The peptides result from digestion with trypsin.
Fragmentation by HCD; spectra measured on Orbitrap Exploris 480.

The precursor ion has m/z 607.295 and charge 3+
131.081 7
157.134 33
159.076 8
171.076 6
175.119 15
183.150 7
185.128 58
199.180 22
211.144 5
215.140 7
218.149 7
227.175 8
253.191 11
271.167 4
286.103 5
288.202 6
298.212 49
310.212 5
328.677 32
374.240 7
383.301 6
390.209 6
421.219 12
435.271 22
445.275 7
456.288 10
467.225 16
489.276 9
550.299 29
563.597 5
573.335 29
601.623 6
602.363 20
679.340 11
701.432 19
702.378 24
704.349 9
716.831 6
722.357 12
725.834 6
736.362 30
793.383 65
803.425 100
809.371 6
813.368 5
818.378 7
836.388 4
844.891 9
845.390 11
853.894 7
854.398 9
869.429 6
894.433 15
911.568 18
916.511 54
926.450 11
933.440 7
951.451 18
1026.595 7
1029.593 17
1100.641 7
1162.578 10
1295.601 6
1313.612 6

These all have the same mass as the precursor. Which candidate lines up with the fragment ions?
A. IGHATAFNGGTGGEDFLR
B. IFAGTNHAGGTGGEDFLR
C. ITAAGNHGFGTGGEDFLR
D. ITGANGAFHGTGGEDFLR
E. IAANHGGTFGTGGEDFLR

Best fit: E
b and y ions matched in the spectrum: 12 for A, 12 for B, 14 for C, 13 for D and 17 for E.

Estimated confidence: 0.99
Annotated peaks: 793.383 (y7) | 185.128 (b2) | 157.134 (a2) | 736.362 (y6) | 550.299 (y4) | 435.271 (y3) | 951.451 (y9) | 467.225 (y9-18^2) | 175.119 (y1) | 894.433 (y8) | 722.357 (b8) | 679.340 (y5) | 926.450 (b10) | 845.390 (y17-17^2) | 844.891 (y17-18^2) | 854.398 (y17^2 13C) | 704.349 (b8-18) | 159.076 (internal GT) | 933.440 (y9-18) | 818.378 (y16^2) | 853.894 (y17^2) | 131.081 (internal GT-28) | 1313.612 (y13) | 809.371 (y16-18^2) | 288.202 (y2) | 725.834 (y14^2) | 601.623 (p-17^3) | 716.831 (y14-18^2) | 869.429 (b9) | 1295.601 (y13-18)
Further peaks fit a co-eluting peptide: LAIITEGAAGVAK (2+, m/z 607.36): 218.149 (y2) | 298.212 (b3) | 374.240 (y4) | 445.275 (y5) | 573.335 (y7) | 702.378 (y8) | 803.425 (y9) | 916.511 (y10) | 1029.593 (y11)